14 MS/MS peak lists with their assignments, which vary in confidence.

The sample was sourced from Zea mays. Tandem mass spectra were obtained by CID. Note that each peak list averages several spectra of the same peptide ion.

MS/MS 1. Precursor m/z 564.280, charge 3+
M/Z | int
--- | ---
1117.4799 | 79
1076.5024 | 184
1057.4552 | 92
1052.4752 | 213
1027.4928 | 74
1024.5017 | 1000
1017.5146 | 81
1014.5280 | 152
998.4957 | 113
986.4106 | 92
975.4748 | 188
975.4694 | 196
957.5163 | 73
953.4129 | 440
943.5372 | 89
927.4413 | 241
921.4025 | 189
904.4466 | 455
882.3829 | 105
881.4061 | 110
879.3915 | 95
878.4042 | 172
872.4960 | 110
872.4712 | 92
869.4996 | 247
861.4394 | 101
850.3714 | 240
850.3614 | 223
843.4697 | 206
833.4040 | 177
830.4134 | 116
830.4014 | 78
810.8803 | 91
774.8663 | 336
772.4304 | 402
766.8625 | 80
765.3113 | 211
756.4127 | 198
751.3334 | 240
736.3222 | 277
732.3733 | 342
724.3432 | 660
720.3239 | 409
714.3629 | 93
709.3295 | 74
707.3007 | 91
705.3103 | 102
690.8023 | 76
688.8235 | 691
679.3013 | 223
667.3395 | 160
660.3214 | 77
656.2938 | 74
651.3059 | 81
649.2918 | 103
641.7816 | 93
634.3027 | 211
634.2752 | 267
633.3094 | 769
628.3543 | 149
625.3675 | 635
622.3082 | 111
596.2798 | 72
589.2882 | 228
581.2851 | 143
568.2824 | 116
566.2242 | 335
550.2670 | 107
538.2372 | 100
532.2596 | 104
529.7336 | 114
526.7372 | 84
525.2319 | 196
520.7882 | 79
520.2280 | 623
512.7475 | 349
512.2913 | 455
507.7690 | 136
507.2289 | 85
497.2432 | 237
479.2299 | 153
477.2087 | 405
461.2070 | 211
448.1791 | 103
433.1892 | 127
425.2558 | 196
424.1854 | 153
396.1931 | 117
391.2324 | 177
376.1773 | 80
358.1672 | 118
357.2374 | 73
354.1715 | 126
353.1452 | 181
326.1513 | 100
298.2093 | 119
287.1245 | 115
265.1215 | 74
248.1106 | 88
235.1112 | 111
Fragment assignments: b11 (1024.5017), y12^2 (688.8235), y13^2 (724.3432), b11^2 (512.7475), y14^2 (774.8663), internal PPYFE (634.2752), y7 (927.4413), internal PPYFEM (765.3113), y3 (391.2324), b8 (667.3395), y9^2 (581.2851), b5-H2O (354.1715), internal PPY (358.1672), y6 (830.4134), b8-H2O (649.2918), b10 (861.4394), b13-H2O^2 (641.7816), b14-H2O^2 (707.3007), y11-H2O^2 (651.3059), y11^2 (660.3214)
Likeliest peptide: AATAGASHPPYFEMIK (near certain, 99%)
Intensity explained: 26% | Bond coverage: 10 of 15

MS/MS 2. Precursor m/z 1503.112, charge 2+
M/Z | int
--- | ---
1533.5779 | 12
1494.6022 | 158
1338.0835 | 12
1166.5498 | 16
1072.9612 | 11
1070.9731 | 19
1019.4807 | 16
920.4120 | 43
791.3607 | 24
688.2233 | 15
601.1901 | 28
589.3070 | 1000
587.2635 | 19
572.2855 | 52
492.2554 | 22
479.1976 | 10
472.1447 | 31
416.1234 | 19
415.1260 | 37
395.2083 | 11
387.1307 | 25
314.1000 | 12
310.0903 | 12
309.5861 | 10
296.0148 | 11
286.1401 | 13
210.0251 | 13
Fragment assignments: y5 (589.3070), parent-NH3^2 (1494.6022), y5-NH3 (572.2855), y8 (920.4120), y7 (791.3607), y4 (492.2554), internal PSNC(cam)K (587.2635), y18^2 (1070.9731), y9 (1019.4807), y10 (1166.5498), internal VGE (286.1401), b14-NH3 (1533.5779), y3 (395.2083)
Likeliest peptide: C(cam)GDVGESC(cam)PSNC(cam)KVC(cam)EFVESDPPGYR (very likely, 90%)
Intensity explained: 85% | Bond coverage: 8 of 25

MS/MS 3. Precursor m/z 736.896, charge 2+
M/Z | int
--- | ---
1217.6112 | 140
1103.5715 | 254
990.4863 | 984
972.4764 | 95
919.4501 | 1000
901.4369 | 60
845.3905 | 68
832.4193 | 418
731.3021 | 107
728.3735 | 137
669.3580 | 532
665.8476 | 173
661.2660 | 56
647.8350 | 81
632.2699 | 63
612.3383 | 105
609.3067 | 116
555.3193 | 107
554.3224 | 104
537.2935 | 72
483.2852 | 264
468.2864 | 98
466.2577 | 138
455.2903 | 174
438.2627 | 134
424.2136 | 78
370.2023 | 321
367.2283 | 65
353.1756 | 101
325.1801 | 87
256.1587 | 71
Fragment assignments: y9 (919.4501), y10 (990.4863), y7 (669.3580), y8 (832.4193), b4 (370.2023), b5 (483.2852), y11 (1103.5715), a5 (455.2903), y13^2 (665.8476), y12 (1217.6112), b5-NH3 (466.2577), parent-NH3^2 (728.3735), y12^2 (609.3067), y5 (555.3193), y6 (612.3383), b6 (554.3224), b4-NH3 (353.1756), y4 (468.2864), y10-H2O (972.4764), b6-NH3 (537.2935), b3 (256.1587), b10-NH3 (901.4369)
Likeliest peptide: AALNLASYGGSHALK (near certain, 99%)
Intensity explained: 88% | Bond coverage: 10 of 14

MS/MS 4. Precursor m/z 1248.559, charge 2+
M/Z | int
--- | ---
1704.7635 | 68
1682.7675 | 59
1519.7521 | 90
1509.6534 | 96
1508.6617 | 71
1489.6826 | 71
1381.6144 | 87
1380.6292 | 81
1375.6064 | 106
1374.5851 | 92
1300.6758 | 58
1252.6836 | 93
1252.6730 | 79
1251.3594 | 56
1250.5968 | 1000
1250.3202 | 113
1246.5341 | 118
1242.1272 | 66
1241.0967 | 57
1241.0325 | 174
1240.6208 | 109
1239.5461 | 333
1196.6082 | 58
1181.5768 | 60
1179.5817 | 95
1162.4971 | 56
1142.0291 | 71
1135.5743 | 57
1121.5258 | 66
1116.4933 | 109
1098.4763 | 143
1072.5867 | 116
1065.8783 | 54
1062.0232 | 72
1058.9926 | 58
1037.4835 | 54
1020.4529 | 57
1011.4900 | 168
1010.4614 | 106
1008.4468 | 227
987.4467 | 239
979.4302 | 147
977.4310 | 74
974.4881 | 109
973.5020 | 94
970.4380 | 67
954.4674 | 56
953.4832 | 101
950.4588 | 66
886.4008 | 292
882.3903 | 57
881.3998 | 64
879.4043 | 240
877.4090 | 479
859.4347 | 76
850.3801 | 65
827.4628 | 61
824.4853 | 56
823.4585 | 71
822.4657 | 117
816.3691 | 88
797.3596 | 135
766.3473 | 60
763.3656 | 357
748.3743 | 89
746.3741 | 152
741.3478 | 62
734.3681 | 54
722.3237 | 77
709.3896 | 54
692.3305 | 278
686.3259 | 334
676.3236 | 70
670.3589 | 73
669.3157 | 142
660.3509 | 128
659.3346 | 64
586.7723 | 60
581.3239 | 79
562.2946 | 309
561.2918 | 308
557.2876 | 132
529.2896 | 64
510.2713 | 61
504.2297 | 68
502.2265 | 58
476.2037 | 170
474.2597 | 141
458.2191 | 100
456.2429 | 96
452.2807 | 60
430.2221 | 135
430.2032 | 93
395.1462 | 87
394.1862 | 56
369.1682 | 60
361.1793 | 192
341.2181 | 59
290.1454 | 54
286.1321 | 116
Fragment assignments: y7 (763.3656), b7 (686.3259), parent-H2O^2 (1239.5461), y5 (561.2918), b9 (886.4008), y6 (692.3305), b10 (987.4467), y3 (361.1793), b11-H2O (1098.4763), y4 (474.2597), a5 (430.2221), b8-H2O (797.3596), b6 (557.2876), internal DGI (286.1321), b11 (1116.4933), b13 iso1 (1375.6064), b5 (458.2191), y13 (1509.6534), y4-H2O (456.2429), b13 (1374.5851), a6 (529.2896), y21^2 (1162.4971), y2 (290.1454)
Likeliest peptide: ATDGIVEEATEEELMN(deam)AMSLADR (near certain, 99%)
Intensity explained: 33% | Bond coverage: 14 of 22

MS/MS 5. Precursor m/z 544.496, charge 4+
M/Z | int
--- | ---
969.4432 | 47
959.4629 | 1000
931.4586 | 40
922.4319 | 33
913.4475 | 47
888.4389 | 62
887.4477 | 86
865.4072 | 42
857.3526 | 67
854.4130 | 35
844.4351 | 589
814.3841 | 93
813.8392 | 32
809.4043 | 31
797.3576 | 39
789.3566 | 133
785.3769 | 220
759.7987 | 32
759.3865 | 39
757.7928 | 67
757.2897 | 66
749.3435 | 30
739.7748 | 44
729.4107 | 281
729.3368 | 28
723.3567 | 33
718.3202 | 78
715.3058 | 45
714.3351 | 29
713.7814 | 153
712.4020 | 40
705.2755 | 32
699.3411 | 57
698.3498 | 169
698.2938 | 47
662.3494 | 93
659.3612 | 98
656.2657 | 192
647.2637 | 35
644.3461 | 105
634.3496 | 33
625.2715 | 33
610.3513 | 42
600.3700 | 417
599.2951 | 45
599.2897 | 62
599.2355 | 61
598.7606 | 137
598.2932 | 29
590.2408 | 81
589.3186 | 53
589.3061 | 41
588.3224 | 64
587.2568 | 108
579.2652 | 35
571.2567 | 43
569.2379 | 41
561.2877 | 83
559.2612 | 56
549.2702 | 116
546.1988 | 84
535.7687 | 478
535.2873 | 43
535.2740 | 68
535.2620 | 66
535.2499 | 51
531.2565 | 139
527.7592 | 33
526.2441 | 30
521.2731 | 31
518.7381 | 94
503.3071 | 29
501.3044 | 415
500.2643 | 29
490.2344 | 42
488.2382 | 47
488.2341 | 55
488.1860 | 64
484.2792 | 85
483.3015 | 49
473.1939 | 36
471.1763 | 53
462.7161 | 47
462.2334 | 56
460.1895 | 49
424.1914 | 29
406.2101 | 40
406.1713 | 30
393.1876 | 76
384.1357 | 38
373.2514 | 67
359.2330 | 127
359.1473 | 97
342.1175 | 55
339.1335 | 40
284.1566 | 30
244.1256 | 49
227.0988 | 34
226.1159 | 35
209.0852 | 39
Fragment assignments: y7 (785.3769), y12^2 (656.2657), y6 (698.3498), y13^2 (713.7814), b6-H2O (531.2565), y3 (359.2330), b6 (549.2702), b7-H2O (644.3461), y10^2 (518.7381), b7 (662.3494), y5 (561.2877), y11-NH3^2 (590.2408), y7^2 (393.1876), y14^2 iso1 (757.7928), y16^2 (857.3526), y14^2 (757.2897), y6 iso1 (699.3411), b5 (462.2334), internal PVSLSD (599.2951), internal GGHS (339.1335), y12-H2O^2 (647.2637), y8 (922.4319), a7 (634.3496), y13-NH3^2 (705.2755), y15^2 (813.8392), a6 (521.2731), internal PVS (284.1566)
Likeliest peptide: AGHPVSLSDDC(cam)GGHSHSDAIR (near certain, 99%)
Intensity explained: 25% | Bond coverage: 11 of 20

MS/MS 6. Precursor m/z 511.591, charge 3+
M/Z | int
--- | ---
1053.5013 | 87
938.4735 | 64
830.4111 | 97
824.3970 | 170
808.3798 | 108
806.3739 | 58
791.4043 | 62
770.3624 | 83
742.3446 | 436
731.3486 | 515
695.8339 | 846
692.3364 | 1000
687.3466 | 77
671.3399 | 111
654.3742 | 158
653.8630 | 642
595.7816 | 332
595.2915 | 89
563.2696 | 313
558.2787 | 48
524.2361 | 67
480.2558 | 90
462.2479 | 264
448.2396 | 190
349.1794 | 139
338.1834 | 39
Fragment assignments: y6 (692.3364), y12^2 (695.8339), y13^2 (731.3486), b7 (742.3446), y10^2 (595.7816), y4 (462.2479), b5 (480.2558), y9 (1053.5013), y8 (938.4735), y7 (791.4043), internal SLH (338.1834)
Likeliest peptide: AASLHDFVTEDLSK (near certain, 99%)
Intensity explained: 61% | Bond coverage: 8 of 13

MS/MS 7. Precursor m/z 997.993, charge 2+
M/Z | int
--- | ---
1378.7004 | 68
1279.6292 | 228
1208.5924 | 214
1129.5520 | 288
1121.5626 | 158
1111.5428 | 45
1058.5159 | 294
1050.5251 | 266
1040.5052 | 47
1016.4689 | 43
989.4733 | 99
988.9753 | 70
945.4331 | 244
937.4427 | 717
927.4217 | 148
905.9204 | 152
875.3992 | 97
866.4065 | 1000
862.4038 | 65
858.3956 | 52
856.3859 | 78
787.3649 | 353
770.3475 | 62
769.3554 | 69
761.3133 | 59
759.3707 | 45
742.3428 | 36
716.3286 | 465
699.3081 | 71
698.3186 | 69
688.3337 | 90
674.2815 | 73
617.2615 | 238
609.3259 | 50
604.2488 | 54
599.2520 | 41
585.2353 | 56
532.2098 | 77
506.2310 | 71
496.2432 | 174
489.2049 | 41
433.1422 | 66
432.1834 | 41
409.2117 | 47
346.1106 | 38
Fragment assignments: y7 (866.4065), y8 (937.4427), b7 (716.3286), b8 (787.3649), b11 (1058.5159), b12 (1129.5520), y9 (1050.5251), b10 (945.4331), b6 (617.2615), y12 (1279.6292), y11 (1208.5924), y4 (496.2432), y10 (1121.5626), y17^2 (905.9204), b10-H2O (927.4217), parent-NH3^2 (989.4733), a7 (688.3337), b9-H2O (856.3859), b7-NH3 (699.3081), parent-H2O^2 (988.9753), y6 (769.3554), b7-H2O (698.3186), y13 (1378.7004), internal SC(cam)GQ (433.1422), y16^2 (862.4038), y6 iso1 (770.3475), y5 (609.3259), b11-H2O (1040.5052), y3 (409.2117), a8 (759.3707), b12-H2O (1111.5428), b5 (489.2049), b4 (432.1834), b6-H2O (599.2520), internal C(cam)GQ (346.1106)
Likeliest peptide: AISC(cam)GQVASAIAPC(cam)ISYAR (near certain, 99%)
Intensity explained: 91% | Bond coverage: 15 of 18

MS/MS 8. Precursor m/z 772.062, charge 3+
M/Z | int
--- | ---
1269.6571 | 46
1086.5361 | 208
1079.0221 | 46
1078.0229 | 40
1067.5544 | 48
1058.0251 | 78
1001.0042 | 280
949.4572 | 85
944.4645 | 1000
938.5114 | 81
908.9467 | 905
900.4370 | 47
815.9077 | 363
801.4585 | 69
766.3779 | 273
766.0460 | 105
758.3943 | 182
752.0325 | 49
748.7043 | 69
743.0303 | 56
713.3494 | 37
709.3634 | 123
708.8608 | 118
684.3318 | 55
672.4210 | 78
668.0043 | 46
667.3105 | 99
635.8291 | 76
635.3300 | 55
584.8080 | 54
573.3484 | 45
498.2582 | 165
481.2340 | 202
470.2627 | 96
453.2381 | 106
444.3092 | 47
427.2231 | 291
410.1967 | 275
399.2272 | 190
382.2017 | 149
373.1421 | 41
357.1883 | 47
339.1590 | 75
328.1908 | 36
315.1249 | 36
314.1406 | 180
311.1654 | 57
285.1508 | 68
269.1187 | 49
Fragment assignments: y16^2 (944.4645), y15^2 (908.9467), y14^2 (815.9077), b5 (427.2231), y17^2 (1001.0042), b5-NH3 (410.1967), parent-NH3^3 (766.3779), y19^2 (1086.5361), b6-NH3 (481.2340), a5 (399.2272), y13^2 (758.3943), b4 (314.1406), b6 (498.2582), y12^2 iso1 (709.3634), y12^2 (708.8608), parent-H2O^3 (766.0460), b7-NH3 (667.3105), a6 (470.2627), y8 (938.5114), y18^2 (1058.0251), y6 (672.4210), y11^2 iso1 (635.8291), y7 (801.4585), internal GNL (285.1508), b7 (684.3318), y11^2 (635.3300), y10^2 (584.8080), y9 (1067.5544), y4 (444.3092), y15-NH3^2 (900.4370), y11 (1269.6571), y5 (573.3484), internal AWD (373.1421), y19-NH3^2 (1078.0229)
Likeliest peptide: AAGNLAWDVFTTEHEVEAILK (near certain, 99%)
Intensity explained: 86% | Bond coverage: 16 of 20

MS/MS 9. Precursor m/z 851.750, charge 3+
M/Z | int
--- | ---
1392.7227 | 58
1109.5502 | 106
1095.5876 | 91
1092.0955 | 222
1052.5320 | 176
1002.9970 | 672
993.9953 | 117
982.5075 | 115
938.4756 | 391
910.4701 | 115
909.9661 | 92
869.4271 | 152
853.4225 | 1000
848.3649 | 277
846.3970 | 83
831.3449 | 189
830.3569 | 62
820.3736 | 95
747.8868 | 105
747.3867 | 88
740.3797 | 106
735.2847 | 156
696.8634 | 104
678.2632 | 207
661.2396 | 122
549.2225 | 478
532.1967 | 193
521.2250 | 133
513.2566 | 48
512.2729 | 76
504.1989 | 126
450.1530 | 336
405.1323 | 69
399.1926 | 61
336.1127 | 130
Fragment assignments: y15^2 (853.4225), y18^2 (1002.9970), b5 (549.2225), y17^2 (938.4756), b4 (450.1530), b8 (848.3649), b6 (678.2632), b5-NH3 (532.1967), b8-NH3 (831.3449), y19^2 (1052.5320), b7 (735.2847), y7 (869.4271), a5 (521.2250), b3 (336.1127), b6-NH3 (661.2396), y18-H2O^2 (993.9953), y16^2 iso1 (910.4701), y8 (982.5075), y6 (740.3797), y20^2 (1109.5502), y13^2 iso1 (747.8868), y12^2 (696.8634), a8 (820.3736), y16^2 (909.9661), y9 (1095.5876), y13^2 (747.3867), y4 (512.2729), b8-H2O (830.3569), y3 (399.1926), y12 (1392.7227)
Likeliest peptide: DGYNVEGLPDTPEALIEEVIHDK (near certain, 99%)
Intensity explained: 92% | Bond coverage: 14 of 22

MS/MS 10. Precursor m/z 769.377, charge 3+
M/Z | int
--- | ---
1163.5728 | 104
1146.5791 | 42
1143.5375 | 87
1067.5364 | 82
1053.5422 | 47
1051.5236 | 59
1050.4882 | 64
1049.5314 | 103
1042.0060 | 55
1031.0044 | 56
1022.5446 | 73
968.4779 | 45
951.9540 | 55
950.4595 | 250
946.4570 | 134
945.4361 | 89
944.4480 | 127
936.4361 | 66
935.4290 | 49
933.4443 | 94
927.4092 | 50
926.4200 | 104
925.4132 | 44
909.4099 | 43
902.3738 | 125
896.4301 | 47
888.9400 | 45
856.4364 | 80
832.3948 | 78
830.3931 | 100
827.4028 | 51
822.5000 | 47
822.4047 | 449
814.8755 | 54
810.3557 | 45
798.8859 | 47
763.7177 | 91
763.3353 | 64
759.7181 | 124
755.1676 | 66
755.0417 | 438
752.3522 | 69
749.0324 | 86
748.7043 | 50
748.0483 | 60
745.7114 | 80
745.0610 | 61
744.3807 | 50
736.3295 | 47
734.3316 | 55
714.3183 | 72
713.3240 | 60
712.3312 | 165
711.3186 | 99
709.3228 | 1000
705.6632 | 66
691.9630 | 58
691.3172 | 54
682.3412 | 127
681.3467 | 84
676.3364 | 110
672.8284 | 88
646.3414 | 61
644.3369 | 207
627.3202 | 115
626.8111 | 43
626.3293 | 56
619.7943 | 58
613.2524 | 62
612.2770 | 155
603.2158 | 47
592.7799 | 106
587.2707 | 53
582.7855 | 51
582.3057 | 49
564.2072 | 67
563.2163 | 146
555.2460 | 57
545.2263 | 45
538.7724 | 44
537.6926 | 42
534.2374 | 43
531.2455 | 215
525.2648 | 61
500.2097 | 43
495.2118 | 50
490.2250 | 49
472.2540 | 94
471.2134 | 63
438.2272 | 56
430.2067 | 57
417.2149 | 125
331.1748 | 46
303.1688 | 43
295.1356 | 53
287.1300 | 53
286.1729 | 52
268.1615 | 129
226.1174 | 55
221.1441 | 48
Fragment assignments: y6 (709.3228), y7 (822.4047), y8 (950.4595), b5 (531.2455), b6 (644.3369), y5 (612.2770), internal PGMYN (563.2163), b3-H2O (268.1615), b9 (944.4480), b4 (417.2149), b6-NH3 (627.3202), b9-H2O (926.4200), y9 (1049.5314), b8 (830.3931), internal LMNI (472.2540), y8-NH3 (933.4443), parent-NH3^3 (763.7177), y17^2 (945.4361), y12-H2O^2 (672.8284), y19^2 (1067.5364), y17-H2O^2 (936.4361), parent-H2O^3 (763.3353), y9^2 (525.2648), internal MNIA (430.2067), y4 (555.2460), b6-H2O (626.3293), b3 (286.1729), y10^2 (582.7855), b9-NH3 (927.4092)
Likeliest peptide: ATLMNIADNPTN(deam)VQLPGMYNK (toss-up, 55%); ATLMNIADN(deam)PTNVQLPGMYNK (toss-up, 45%)

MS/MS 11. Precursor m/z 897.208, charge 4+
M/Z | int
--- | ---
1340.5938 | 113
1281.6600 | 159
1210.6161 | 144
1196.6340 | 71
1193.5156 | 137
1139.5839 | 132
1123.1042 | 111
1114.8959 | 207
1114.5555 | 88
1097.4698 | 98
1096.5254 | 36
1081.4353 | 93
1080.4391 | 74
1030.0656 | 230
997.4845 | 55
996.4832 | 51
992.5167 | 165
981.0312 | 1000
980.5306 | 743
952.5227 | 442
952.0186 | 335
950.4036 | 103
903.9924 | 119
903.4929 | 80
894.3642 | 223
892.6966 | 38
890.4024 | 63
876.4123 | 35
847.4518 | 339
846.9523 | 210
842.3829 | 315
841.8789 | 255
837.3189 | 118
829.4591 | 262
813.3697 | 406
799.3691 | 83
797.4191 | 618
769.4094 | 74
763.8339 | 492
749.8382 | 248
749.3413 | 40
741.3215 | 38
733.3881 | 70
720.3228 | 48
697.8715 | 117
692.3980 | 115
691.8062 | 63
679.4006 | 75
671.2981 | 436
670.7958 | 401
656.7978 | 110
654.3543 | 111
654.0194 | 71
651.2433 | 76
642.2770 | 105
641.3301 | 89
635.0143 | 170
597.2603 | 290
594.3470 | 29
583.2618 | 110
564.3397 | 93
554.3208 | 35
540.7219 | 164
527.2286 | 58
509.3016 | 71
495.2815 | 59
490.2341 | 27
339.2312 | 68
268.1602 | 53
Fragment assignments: y18^2 (981.0312), b11^2 (763.8339), y17^2 (952.5227), b10^2 iso1 (671.2981), b12^2 (813.3697), b10^2 (670.7958), y15^2 (847.4518), b13^2 iso1 (842.3829), b9^2 (597.2603), b13^2 (841.8789), b7 (894.3642), y28^3 (1114.8959), b8^2 (540.7219), b9 (1193.5156), y16^2 (903.9924), internal PWDDHW (837.3189), b10 (1340.5938), y18^3 (654.3543), b5 (642.2770), y4 (564.3397), b8 iso1 (1081.4353), internal PWDDH (651.2433), b8 (1080.4391), y13^2 (769.4094), internal PLVGAA (509.3016), b14^2 (890.4024), internal GPL (268.1602), b16^2 (996.4832), parent-H2O^4 (892.6966), internal FWVG (490.2341)
Likeliest peptide: DKPWDDHWIFWVGPLVGAAIAAFYHQ(deam)YILR (very likely, 90%)
Intensity explained: 54% | Bond coverage: 14 of 29

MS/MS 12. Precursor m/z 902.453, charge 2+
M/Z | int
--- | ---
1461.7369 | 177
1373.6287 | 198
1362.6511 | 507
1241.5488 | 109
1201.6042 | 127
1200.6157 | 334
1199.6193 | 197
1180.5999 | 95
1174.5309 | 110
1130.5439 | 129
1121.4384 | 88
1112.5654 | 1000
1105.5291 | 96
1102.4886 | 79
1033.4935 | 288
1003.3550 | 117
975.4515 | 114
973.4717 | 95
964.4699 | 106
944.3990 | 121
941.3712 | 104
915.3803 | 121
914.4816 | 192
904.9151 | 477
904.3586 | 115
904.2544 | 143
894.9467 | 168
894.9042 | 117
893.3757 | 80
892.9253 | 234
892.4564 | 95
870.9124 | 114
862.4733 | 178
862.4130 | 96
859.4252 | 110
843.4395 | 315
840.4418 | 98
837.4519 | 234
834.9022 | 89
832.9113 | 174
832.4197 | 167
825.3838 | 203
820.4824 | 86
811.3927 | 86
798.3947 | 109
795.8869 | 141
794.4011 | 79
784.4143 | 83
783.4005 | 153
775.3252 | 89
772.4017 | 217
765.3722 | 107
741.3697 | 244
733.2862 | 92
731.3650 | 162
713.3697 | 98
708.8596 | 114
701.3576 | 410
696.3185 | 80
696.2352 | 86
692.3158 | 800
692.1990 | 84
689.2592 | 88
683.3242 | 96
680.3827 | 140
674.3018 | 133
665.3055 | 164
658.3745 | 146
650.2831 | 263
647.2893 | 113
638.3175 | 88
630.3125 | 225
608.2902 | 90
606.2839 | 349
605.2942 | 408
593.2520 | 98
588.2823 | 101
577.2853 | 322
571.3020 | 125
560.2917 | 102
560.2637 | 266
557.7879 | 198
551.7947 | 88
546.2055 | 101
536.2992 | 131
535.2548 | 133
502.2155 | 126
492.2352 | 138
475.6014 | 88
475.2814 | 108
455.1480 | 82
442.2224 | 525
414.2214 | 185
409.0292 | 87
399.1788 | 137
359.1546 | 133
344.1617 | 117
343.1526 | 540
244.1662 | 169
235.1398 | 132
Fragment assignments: y11 (1112.5654), b7 (692.3158), b4 (343.1526), b5 (442.2224), y13 (1362.6511), y6 (701.3576), b6 (605.2942), a6 (577.2853), y8 (843.4395), y5 (630.3125), y7 (772.4017), b15 (1373.6287), y12 (1199.6193), y9 (914.4816), y3-NH3 (414.2214), y14 (1461.7369), y14^2 (731.3650), y15^2 (795.8869), b7-H2O (674.3018), b4 iso1 (344.1617), b13 (1174.5309)
Likeliest peptide: AAAEVYSPTAAAAAQQQR (near certain, 99%)
Intensity explained: 39% | Bond coverage: 11 of 17

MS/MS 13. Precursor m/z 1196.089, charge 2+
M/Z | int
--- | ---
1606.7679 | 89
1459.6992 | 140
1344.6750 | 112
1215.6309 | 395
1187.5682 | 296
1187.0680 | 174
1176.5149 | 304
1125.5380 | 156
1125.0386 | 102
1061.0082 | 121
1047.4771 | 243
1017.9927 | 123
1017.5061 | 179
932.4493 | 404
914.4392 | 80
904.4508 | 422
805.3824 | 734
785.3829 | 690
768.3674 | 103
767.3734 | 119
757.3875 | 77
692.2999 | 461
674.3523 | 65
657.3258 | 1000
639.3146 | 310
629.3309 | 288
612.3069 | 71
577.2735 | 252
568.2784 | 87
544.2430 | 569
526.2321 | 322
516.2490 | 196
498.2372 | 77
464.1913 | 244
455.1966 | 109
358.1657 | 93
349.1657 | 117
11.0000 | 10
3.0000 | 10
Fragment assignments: b7 (657.3258), y7 (805.3824), b8 (785.3829), b6 (544.2430), y6 (692.2999), y8 (904.4508), b9 (932.4493), y11 (1215.6309), b6-H2O (526.2321), b7-H2O (639.3146), b11 (1176.5149), parent-NH3^2 (1187.5682), a7 (629.3309), y5 (577.2735), y4 (464.1913), b10 (1047.4771), a6 (516.2490), parent-H2O^2 (1187.0680), y20^2 iso1 (1125.5380), y13 (1459.6992), y18^2 (1061.0082), b8-H2O (767.3734), y3 (349.1657), y12 (1344.6750), b8-H2O iso1 (768.3674), y20^2 (1125.0386), b5 (358.1657), y14 (1606.7679), b9-H2O (914.4392), a8 (757.3875)
Likeliest peptide: AAGASWIQFDEPTLVLDLDSDK (near certain, 99%)
Intensity explained: 92% | Bond coverage: 15 of 21

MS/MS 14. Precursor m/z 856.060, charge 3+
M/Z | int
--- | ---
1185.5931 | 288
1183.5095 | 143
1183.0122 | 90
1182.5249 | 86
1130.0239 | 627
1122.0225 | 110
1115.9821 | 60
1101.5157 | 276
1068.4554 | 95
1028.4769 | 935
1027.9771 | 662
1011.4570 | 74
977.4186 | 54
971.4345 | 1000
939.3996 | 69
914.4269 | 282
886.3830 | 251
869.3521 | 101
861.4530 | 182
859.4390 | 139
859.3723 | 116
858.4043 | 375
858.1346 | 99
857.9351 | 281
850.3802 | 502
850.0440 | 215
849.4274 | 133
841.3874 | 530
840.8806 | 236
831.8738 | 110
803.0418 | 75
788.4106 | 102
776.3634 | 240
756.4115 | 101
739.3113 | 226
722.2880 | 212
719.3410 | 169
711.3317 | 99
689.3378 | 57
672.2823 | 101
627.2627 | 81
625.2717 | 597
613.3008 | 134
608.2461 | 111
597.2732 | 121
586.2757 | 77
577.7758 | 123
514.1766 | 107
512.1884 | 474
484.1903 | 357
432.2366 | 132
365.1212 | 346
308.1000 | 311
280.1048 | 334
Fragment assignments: y18^2 (971.4345), y19^2 iso1 (1028.4769), y19^2 (1027.9771), y21^2 (1130.0239), b5 (625.2717), parent-NH3^3 (850.3802), b4 (512.1884), a4 (484.1903), b3 (365.1212), a2 (280.1048), b2 (308.1000), y17^2 (914.4269), y20^2 (1101.5157), b7 (886.3830), y15^2 (776.3634), y16^2 (840.8806), b6 (739.3113), parent-H2O^3 (850.0440), b6-NH3 (722.2880), y14^2 (719.3410), y8 (859.4390), y12^2 (613.3008), y4 (432.2366), y11^2 (577.7758), a5 (597.2732), y16-H2O^2 (831.8738), y7 (788.4106), b7-NH3 (869.3521), b17^2 (939.3996), b20-NH3^2 (1115.9821), y6 (689.3378)
Likeliest peptide: C(cam)FGFINFENPDAASHAVQELN(deam)GK (near certain, 98%)
Intensity explained: 73% | Bond coverage: 14 of 22